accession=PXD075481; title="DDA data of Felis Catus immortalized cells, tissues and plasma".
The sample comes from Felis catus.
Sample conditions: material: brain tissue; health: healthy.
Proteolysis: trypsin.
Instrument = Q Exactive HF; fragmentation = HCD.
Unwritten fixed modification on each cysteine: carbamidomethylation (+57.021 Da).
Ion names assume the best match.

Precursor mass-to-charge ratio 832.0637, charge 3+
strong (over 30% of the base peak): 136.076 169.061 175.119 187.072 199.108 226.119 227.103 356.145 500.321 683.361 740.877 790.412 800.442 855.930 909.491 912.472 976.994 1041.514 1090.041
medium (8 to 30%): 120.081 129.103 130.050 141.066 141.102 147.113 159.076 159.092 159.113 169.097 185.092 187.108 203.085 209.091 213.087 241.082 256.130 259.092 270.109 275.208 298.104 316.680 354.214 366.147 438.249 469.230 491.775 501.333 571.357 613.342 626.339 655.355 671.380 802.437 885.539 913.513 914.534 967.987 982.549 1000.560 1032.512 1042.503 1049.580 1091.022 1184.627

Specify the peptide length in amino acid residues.
A total of 21 residues.

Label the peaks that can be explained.
y1 175.119, y5 613.342, y8 909.491, y10²⁺ 626.339, y11²⁺ 683.361, y12²⁺ 740.877, y13²⁺ 790.412, y14²⁺ 855.930, y15²⁺ 912.472, y16²⁺ 976.994, y17²⁺ 1041.514, y18²⁺ 1090.041, b2 187.072, y16-H2O²⁺ 967.987, y17-H2O²⁺ 1032.512, b2-H2O 169.061, b3-H2O 298.104, a2 159.076, internal-PA-CO 141.102, internal-PA 169.097, internal-EP-CO 199.108, internal-EP-H2O 209.091, internal-QP 226.119, internal-EP 227.103, internal-EE-H2O 241.082, internal-EE 259.092, internal-EPE 356.145, internal-PEEL 469.230, imm W 159.092

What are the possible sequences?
{"EGEPEELMVDNWRPAQPLNNR": "almost certain"}

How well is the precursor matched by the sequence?
The calculated m/z comes out at 832.0642, for an error of -0.6 ppm.

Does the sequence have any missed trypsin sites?
Missed sites: 0.

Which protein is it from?
Carbonic anhydrase (CA2, A0ABI7XXQ5), residues 236 to 256.